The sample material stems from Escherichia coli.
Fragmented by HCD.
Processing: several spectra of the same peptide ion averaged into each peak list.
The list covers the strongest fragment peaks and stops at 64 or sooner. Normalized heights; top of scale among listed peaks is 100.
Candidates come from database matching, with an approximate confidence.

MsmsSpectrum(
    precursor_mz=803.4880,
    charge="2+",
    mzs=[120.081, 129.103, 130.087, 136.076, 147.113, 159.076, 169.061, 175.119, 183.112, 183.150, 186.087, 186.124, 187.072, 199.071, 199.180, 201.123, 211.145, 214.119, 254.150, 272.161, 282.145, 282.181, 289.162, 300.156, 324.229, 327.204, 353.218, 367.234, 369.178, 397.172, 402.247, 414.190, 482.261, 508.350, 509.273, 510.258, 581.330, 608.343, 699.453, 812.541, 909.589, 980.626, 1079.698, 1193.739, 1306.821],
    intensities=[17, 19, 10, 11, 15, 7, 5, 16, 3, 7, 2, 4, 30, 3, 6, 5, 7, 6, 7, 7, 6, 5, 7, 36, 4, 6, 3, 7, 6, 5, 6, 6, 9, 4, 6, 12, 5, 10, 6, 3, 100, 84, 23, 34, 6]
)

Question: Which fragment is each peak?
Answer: 175.119 y1 | 289.162 y3 | 402.247 y4 | 699.453 y7 | 812.541 y8 | 909.589 y9 | 980.626 y10 | 1079.698 y11 | 1193.739 y12 | 1306.821 y13 | 187.072 b2 | 300.156 b3 | 169.061 b2-H2O | 282.145 b3-H2O | 509.273 b5-H2O | 510.258 b5-NH3 | 608.343 b6-H2O | 159.076 a2 | 272.161 a3 | 183.150 internal PI-CO | 186.124 internal NV-CO | 211.145 internal PI | 214.119 internal NV | 282.181 internal API | 324.229 internal PIL | 327.204 internal LNV | 508.350 internal PILAL

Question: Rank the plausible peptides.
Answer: EGLLNVAPILALLGGR
Assignment confidence: 99%
Competing matches: none close

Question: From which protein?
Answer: Probable nitrate reductase molybdenum cofactor assembly chaperone NarW (narW, P19317), residues 124 to 139.

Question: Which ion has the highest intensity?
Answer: m/z: 909.589 | Ion: y9 | Description: the last 9 residues (PILALLGGR), charge 1+

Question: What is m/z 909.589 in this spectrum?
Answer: The signal at m/z 909.589 is annotated y9: the last 9 residues (PILALLGGR), charge 1+.

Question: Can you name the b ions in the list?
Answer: b2 and b3.